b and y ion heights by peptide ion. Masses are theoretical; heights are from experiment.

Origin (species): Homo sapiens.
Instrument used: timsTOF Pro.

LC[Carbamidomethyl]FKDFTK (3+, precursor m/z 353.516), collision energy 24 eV
274.122 7 b2+
395.229 53 y3+
473.229 65 y7++
510.256 100 y4+
638.351 33 y5+

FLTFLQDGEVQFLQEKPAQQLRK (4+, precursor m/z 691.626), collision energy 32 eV
261.160 81 b2+
362.207 63 b3+
420.756 33 y7++
509.276 42 b4+
544.357 45 y4+
549.325 28 y9++
613.354 39 y10++
622.360 30 b5+
669.896 35 y11++
672.415 12 y5+
743.430 100 y12++
743.452 39 y6+
750.419 34 b6+
807.460 47 y13++
840.505 63 y7+
865.445 6 b7+
950.026 53 y16++
968.600 16 y8+
1007.539 44 y17++
1071.569 44 y18++
1097.643 30 y9+
1128.111 38 y19++
1150.578 17 b10+

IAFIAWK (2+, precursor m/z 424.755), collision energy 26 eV
332.197 32 b3+
333.192 46 y2+
404.229 29 y3+
517.313 52 y4+
664.382 100 y5+
735.419 48 y6+

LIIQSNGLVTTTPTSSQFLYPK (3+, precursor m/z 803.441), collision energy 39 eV
227.175 53 b2+
244.166 56 y2+
340.259 55 b3+
407.229 31 y3+
468.318 26 b4+
485.256 52 y8++
520.313 53 y4+
555.350 100 b5+
584.306 65 y10++
634.830 47 y11++
667.381 49 y5+
669.393 36 b6+
726.414 37 b7+
785.412 70 y14++
795.440 62 y6+
839.499 64 b8+
870.464 31 y16++
882.472 62 y7+
938.567 39 b9+
969.504 25 y8+
1039.615 16 b10+
1070.552 31 y9+
1140.662 39 b11+
1167.604 53 y10+
1268.652 24 y11+
1369.700 27 y12+

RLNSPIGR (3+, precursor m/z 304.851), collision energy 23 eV
232.140 46 y2+
270.192 7 b2+
322.180 79 y6++
345.224 64 y3+
384.235 100 b3+
442.277 88 y4+
471.267 48 b4+
529.309 44 y5+

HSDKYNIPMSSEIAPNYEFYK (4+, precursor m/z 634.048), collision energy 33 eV
340.125 14 b3+
373.167 73 b6++
480.727 100 y7++
586.287 45 y4+
631.283 55 b5+
695.309 77 b12++
745.326 54 b6+
749.350 45 y5+
863.393 43 y6+
960.446 43 y7+
1031.483 7 y8+

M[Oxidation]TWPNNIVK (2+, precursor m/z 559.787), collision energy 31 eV
246.181 42 y2+
249.090 52 b2+
435.170 52 b3+
473.308 49 y4+
587.351 31 y5+
646.265 30 b5+
684.404 100 y6+
870.483 32 y7+
971.531 41 y8+

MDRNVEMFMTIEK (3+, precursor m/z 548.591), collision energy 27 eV
276.155 61 y2+
373.169 97 b6++
384.702 91 y6++
389.239 67 y3+
403.176 51 b3+
490.287 100 y4+
517.219 59 b4+
616.287 97 b5+
621.328 79 y5+
699.349 47 y11++
745.330 93 b6+
756.863 91 y12++
768.396 32 y6+
876.370 65 b7+
899.437 71 y7+
1023.439 33 b8+
1154.479 32 b9+

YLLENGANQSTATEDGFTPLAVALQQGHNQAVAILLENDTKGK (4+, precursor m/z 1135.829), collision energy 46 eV
277.155 94 b2+
332.229 56 y3+
433.277 100 y4+
519.281 56 b4+
662.347 24 y6+
761.383 10 b7+
791.389 36 y7+
904.473 73 y8+
904.487 77 y17++
968.516 17 y18++
1017.557 50 y9+
1130.642 25 y10+
1174.140 33 y22++
1314.727 55 y25++
1492.691 7 b14+

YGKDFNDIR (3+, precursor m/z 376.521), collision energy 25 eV
288.203 86 y2+
403.230 75 y3+
454.235 100 y7++
464.214 57 b4+
517.273 15 y4+
611.282 41 b5+
664.341 39 y5+
779.368 47 y6+